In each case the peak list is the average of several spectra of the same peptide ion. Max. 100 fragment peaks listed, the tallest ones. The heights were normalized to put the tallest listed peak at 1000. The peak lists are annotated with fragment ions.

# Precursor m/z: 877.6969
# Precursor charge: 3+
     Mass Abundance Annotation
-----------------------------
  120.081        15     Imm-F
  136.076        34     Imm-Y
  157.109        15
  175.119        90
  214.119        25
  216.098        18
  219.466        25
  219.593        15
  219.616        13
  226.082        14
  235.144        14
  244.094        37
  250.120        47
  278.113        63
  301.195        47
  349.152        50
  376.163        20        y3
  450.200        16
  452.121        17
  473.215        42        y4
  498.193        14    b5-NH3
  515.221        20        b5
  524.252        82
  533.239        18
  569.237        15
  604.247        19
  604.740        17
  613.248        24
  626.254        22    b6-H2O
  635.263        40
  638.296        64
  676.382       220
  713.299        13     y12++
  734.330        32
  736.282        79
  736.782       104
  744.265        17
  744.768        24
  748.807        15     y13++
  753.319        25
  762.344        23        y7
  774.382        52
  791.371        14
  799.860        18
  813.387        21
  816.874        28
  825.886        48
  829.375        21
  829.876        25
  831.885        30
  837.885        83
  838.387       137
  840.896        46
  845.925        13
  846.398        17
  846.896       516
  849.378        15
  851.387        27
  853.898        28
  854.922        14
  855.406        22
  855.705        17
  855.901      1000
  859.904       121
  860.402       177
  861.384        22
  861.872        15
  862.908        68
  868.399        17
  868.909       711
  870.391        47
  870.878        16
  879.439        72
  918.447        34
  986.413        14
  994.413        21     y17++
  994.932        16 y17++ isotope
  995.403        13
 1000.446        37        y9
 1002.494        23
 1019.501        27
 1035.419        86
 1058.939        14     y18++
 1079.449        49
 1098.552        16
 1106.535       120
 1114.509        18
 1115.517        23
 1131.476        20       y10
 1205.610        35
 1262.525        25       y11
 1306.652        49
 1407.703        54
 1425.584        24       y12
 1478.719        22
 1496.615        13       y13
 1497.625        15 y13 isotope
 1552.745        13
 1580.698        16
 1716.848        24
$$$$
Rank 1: GDVNEETFNEAYMMHTTTSPHYG
Estimated probability: 0.90
Modifications: none | Formula: C112H159N29O41S2 | Monoisotopic mass: 2630.0690 Da | Matched intensity: 7% | Source protein: Inducible lysine decarboxylase (cadA, P0A9H3) | Location: 382-404 | Species: Escherichia coli | Order not fixed by the main ion series: G1-E5, T7-E10, H15-T16, T17-S19, H21-G23

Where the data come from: The specimen is from Escherichia coli. Fragmentation = HCD.